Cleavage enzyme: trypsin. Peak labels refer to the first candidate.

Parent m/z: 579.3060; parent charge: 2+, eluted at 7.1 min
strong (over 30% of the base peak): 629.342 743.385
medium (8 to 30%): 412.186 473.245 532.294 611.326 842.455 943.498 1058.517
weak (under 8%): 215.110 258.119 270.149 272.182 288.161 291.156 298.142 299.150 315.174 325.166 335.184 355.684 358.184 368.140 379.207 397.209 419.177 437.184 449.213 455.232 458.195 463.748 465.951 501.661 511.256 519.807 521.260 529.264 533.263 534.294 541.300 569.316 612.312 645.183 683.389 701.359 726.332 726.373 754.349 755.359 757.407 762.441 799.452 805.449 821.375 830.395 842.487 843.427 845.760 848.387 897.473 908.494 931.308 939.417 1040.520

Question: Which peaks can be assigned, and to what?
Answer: {"y4": 532.294, "y5 +P": 629.342, "y5^2+": 315.174, "y6 +N": 743.385, "y7 +V": 842.455, "y8 +T": 943.498, "y9 +D": 1058.517, "b5": 529.264, "y5-17": 612.312, "y9-18": 1040.520, "y9-17^2+": 521.260, "b3-18": 298.142, "b4-18": 397.209, "b5-18": 511.256, "int PPYP": 455.232}

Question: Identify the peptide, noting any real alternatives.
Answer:
- VDTVNPPYPR [99%]

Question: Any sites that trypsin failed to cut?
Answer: Zero.

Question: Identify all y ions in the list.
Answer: y4, y5, y6, y7, y8 and y9.

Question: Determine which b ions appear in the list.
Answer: b5.

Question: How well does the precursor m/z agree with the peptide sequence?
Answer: Theoretical m/z = 579.3011, thus error = +8.4 ppm.